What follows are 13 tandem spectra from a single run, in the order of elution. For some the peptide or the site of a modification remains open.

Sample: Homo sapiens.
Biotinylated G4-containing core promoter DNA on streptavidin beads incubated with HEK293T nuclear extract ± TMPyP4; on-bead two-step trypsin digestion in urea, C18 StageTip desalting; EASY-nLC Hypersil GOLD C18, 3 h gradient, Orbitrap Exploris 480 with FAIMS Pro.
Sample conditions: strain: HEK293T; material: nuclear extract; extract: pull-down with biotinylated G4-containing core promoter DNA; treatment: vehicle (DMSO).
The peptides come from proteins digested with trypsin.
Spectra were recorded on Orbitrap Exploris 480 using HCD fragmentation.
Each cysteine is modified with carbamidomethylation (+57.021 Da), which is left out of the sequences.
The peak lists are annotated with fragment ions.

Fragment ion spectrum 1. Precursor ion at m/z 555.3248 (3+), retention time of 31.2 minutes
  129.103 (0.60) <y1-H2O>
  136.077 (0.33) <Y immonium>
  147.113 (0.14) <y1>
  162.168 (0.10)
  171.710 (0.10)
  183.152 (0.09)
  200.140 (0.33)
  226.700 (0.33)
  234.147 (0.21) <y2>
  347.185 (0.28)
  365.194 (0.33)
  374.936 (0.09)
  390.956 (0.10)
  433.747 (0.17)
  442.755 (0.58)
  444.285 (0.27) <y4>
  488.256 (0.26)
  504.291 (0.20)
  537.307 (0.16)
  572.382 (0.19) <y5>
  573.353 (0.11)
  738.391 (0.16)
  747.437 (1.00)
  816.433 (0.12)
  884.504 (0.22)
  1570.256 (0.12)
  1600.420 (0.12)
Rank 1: KLATATETYIKPISK
Certainty: 0.90
Theoretical neutral mass: 1662.9556 Da; Observed mass: 1662.953 Da; Order taken from the database: K1-I10, P12-I13

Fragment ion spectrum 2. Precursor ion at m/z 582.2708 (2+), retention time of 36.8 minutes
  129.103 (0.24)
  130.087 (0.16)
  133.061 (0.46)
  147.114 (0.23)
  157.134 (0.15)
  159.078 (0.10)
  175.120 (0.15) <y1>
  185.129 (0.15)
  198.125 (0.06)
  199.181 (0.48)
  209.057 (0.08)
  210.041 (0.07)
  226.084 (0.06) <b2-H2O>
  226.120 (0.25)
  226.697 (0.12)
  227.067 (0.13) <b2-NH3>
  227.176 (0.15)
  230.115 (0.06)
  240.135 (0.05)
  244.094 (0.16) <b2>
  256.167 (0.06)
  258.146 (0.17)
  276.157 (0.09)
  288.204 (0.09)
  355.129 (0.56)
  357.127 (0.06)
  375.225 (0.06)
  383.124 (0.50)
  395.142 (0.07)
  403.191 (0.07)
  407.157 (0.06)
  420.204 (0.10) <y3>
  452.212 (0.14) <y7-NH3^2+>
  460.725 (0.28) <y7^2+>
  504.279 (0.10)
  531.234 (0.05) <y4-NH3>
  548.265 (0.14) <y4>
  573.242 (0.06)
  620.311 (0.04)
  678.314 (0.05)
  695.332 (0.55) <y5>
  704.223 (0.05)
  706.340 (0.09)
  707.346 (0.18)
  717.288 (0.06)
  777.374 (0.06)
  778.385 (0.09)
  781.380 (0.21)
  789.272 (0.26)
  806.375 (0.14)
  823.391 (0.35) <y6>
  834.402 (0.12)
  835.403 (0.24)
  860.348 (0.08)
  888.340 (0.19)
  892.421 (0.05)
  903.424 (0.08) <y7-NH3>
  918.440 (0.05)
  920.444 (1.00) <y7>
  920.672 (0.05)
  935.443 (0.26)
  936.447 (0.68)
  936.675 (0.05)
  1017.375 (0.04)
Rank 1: DQPQFQNMR
Certainty: 0.90
Theoretical neutral mass: 1162.5189 Da; Observed mass: 1162.527 Da; Order taken from the database: D1-Q2, N7-M8
Probably mixed in: LITGASDSELR, 2+, precursor 581.31. Ions: b2 227.18, y2 288.20, y4 504.28, y6 706.34, y7 777.37, y8 834.40, y9 935.44

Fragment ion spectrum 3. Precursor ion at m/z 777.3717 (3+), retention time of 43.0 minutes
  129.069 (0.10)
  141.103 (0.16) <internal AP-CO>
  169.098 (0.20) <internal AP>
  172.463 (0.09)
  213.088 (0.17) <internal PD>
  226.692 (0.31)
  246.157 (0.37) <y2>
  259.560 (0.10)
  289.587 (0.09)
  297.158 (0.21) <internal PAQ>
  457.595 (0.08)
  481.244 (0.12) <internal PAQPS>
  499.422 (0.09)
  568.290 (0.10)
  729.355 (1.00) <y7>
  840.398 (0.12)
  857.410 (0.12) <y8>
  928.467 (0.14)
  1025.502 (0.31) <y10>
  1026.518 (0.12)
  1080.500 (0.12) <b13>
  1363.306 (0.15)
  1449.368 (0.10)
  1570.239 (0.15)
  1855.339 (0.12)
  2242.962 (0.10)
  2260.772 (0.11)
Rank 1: GGAPDPSPGATATPGAPAQPSSPDAR
Certainty: 0.60
Observed mass: 2329.093 Da

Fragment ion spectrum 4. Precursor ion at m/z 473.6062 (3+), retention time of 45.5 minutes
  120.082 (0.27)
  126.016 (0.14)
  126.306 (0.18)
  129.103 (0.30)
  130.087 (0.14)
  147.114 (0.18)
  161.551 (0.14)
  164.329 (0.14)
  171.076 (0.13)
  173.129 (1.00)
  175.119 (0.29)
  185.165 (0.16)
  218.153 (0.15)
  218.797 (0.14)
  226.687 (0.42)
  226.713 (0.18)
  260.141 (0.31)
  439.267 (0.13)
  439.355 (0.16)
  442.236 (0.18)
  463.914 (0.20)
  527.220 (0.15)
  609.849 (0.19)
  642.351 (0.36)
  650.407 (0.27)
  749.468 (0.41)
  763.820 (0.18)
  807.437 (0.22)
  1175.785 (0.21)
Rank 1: none found
Observed mass: 1417.797 Da

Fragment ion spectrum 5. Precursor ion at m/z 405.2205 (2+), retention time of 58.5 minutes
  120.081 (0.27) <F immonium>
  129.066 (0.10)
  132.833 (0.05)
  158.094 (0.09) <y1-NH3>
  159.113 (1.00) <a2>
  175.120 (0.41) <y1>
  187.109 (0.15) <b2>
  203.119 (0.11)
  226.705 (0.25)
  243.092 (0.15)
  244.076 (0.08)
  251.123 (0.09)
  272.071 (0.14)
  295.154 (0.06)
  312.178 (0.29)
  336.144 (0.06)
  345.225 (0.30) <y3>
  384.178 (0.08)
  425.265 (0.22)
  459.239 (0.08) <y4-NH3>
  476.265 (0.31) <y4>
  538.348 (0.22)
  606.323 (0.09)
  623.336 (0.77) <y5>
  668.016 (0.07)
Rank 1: SVFMGLR
Certainty: 0.70
Observed mass: 808.426 Da

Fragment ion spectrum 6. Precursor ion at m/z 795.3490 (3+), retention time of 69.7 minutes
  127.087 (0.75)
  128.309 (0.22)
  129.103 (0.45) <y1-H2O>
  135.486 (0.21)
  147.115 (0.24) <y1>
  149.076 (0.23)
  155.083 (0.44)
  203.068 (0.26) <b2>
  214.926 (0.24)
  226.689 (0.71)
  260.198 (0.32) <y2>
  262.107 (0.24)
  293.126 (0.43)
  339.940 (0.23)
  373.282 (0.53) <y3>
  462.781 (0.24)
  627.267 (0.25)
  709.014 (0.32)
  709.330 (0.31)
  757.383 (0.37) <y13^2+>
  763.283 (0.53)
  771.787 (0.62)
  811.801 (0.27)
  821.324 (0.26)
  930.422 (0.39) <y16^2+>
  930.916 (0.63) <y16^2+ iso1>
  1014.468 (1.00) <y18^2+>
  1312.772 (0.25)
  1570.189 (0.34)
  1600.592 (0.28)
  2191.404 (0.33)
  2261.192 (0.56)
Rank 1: SDGPPAACDAHQCDDAETILLK
Certainty: 0.90
Theoretical neutral mass: 2383.0420 Da; Observed mass: 2383.025 Da; Order taken from the database: S1-D2, G3-P4, P5-A6, A7-D9, A10-I19

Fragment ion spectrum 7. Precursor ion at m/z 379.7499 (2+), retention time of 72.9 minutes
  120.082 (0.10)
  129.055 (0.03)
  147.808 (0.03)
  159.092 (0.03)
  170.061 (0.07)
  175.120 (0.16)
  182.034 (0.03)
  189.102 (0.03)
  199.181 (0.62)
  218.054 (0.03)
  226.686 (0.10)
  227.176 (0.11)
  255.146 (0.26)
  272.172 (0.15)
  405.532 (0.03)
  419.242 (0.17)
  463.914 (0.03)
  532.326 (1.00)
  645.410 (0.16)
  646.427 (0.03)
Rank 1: no reliable match
Observed mass: 757.485 Da

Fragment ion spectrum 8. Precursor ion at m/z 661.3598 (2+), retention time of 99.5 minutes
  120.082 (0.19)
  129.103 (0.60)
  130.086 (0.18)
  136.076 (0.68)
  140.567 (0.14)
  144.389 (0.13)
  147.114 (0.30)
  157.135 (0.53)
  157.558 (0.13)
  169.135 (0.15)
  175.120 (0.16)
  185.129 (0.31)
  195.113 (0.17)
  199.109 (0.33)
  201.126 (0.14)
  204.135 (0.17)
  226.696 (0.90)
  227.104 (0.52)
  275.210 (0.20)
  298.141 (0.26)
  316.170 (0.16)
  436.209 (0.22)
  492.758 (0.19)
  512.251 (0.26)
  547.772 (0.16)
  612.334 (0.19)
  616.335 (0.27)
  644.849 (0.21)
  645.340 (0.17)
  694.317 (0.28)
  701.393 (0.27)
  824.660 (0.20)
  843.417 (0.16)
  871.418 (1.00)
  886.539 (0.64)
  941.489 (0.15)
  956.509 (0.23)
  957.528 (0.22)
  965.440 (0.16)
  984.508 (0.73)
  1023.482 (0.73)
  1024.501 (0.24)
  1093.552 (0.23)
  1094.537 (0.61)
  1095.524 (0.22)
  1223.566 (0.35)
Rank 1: unidentified
Observed mass: 1320.705 Da

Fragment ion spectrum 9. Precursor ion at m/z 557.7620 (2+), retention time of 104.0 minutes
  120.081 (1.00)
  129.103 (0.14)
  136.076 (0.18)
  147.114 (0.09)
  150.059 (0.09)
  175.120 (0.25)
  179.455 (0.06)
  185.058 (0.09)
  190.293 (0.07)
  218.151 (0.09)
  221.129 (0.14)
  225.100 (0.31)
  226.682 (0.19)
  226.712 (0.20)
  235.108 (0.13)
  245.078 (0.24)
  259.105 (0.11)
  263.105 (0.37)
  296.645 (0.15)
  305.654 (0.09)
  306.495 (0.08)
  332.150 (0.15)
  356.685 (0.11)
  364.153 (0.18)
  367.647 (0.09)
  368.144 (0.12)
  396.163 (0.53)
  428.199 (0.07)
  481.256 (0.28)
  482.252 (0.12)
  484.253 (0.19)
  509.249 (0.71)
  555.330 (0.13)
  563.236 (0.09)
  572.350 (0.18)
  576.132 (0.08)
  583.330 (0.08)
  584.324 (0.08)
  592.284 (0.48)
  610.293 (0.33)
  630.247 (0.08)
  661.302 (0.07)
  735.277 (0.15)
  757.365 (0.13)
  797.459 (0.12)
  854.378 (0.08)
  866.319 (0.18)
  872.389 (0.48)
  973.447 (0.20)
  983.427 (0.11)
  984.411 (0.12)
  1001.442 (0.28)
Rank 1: unidentified
Observed mass: 1113.509 Da

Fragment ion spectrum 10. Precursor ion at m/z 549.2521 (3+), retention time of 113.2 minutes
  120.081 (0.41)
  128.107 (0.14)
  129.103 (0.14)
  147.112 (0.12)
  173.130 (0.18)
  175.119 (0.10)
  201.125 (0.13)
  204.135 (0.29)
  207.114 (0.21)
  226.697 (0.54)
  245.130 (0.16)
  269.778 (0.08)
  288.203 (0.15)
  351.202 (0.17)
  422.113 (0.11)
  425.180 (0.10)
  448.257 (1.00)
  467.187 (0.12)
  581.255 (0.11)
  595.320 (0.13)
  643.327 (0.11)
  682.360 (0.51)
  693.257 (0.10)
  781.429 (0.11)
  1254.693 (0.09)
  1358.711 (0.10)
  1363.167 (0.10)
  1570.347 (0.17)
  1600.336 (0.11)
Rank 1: no reliable match
Observed mass: 1644.734 Da

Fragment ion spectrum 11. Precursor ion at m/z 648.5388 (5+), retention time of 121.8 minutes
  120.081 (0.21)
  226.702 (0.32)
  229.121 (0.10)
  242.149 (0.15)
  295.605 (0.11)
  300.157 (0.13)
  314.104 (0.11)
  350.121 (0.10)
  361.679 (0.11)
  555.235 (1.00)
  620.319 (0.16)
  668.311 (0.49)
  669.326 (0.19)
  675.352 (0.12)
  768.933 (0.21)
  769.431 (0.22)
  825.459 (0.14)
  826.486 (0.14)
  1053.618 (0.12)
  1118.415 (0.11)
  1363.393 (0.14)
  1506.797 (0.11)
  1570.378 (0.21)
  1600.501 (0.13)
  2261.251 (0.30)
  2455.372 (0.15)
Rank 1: none found
Observed mass: 3237.658 Da

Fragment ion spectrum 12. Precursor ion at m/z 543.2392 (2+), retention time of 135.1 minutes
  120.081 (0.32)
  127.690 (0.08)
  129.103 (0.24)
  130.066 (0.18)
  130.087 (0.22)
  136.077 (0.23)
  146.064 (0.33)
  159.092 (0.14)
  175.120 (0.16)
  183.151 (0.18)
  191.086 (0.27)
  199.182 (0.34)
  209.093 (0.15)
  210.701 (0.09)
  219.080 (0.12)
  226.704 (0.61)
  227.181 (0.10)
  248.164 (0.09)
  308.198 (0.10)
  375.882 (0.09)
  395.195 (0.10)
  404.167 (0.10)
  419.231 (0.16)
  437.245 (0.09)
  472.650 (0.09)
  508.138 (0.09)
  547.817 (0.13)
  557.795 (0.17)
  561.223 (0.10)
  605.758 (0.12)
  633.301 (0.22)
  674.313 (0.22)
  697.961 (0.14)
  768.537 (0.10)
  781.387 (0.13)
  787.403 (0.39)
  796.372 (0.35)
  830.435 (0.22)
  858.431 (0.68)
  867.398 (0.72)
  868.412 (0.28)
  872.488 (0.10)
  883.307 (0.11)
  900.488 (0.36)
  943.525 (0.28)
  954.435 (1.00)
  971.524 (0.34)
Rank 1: no peptide assigned
Observed mass: 1084.464 Da

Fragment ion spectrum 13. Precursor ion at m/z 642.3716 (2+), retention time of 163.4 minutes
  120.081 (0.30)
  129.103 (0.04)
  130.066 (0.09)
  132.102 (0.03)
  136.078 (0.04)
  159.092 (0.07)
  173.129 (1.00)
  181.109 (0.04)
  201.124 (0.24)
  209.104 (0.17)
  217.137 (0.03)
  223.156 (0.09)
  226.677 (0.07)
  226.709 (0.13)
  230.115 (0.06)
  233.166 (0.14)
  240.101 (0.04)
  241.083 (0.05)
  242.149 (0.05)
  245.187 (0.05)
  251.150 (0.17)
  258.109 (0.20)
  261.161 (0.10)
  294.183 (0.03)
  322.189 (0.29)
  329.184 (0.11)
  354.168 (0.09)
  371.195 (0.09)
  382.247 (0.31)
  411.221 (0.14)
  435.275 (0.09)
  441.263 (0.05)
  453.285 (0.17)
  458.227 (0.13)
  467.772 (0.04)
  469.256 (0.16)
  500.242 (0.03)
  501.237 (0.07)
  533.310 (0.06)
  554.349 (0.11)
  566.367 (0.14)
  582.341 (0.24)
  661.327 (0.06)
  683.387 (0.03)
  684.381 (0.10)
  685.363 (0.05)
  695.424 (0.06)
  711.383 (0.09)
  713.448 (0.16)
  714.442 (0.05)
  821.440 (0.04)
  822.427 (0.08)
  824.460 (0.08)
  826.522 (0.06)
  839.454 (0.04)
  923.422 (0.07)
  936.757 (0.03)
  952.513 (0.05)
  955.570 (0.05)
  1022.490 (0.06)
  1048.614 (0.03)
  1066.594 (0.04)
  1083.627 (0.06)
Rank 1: no reliable match
Observed mass: 1282.729 Da